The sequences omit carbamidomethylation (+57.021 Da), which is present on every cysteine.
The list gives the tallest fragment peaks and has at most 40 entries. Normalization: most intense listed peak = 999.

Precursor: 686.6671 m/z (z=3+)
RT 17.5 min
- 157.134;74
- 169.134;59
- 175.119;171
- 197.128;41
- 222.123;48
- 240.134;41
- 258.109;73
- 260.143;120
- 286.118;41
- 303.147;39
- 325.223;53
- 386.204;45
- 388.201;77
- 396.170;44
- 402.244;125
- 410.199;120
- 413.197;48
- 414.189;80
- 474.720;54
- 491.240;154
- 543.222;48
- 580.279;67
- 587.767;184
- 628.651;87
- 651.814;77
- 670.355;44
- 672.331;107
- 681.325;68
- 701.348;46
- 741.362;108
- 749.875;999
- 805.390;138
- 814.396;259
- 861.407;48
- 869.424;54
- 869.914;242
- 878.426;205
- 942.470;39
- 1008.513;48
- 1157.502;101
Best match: (carb)-MKQEPVKPEEGRDMANR
Assignment confidence: very high
Lower-ranked matches: none
Chemical formula: C83H140N28O29S2
Cleavages seen: 11 of 16
Neutral mass: 2056.979 Da
Explained peaks:
169.134 → int. PV-CO
175.119 → y1
197.128 → int. PV
258.109 → int. QE
303.147 → b2
325.223 → int. PVK
386.204 → int. KQE
410.199 → y7 2+
413.197 → b3-H2O
474.720 → y8 2+
491.240 → y4
543.222 → b4-NH3
587.767 → y10 2+
628.651 → y16 3+
651.814 → y11 2+
701.348 → y12 2+
741.362 → y13-NH3 2+
749.875 → y13 2+
805.390 → y14-H2O 2+
814.396 → y14 2+
869.424 → y15-H2O 2+
869.914 → y15-NH3 2+
878.426 → y15 2+
942.470 → y16 2+
1157.502 → y10-NH3

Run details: The analysed material came from Homo sapiens. Sample details: material: lung tissue; clinical group: lung squamous cell carcinoma tumor; method: label-free LC-MS/MS, Q Exactive, basic reversed-phase fractionation; fraction: bRPLC fraction 12. Digest: trypsin. The method of fragmentation was HCD.